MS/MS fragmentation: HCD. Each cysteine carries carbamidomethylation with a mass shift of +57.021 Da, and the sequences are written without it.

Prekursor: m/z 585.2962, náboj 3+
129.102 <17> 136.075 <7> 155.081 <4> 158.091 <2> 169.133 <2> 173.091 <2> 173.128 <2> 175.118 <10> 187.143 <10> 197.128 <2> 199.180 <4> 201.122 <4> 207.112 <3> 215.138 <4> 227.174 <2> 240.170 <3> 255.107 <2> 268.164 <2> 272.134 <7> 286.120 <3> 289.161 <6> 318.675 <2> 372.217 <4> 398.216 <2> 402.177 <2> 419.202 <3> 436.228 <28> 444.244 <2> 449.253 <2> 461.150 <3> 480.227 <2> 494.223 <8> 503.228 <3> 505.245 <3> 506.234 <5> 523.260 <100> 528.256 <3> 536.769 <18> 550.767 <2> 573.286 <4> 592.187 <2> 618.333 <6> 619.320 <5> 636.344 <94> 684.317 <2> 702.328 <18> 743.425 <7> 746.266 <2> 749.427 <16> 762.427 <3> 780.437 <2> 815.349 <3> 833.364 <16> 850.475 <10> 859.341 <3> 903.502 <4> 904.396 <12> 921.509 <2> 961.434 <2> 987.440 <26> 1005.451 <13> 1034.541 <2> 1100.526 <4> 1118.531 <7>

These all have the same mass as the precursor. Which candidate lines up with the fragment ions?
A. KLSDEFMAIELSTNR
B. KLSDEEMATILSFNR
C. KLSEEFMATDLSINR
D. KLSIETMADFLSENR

Candidate B: KLSDEEMATILSFNR. b and y ions with a match: 6 for A, 17 for B, 2 for C and 3 for D.

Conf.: firm, 99%
Assignments: 155.081 [internal-AT-H2O], 158.091 [y1-NH3], 173.091 [internal-AT], 173.128 [internal-LS-CO], 175.118 [y1], 187.143 [internal-TI-CO], 197.128 [internal-TI-H2O], 199.180 [internal-IL-CO], 201.122 [internal-LS], 215.138 [internal-TI], 227.174 [internal-IL], 272.134 [y2-NH3], 289.161 [y2], 318.675 [y5²⁺], 419.202 [y3-NH3], 436.228 [y3], 444.244 [b4], 461.150 [internal-SDEE], 494.223 [b9-H2O²⁺], 503.228 [b9²⁺], 505.245 [y4-H2O], 506.234 [y4-NH3], 523.260 [y4], 550.767 [b10-H2O²⁺], 573.286 [b5], 618.333 [y5-H2O], 619.320 [y5-NH3], 636.344 [y5], 684.317 [b6-H2O], 702.328 [b6], 749.427 [y6], 815.349 [b7-H2O], 833.364 [b7], 850.475 [y7], 903.502 [y8-H2O], 904.396 [b8], 921.509 [y8], 987.440 [b9-H2O], 1005.451 [b9], 1034.541 [y9-H2O], 1100.526 [b10-H2O], 1118.531 [b10]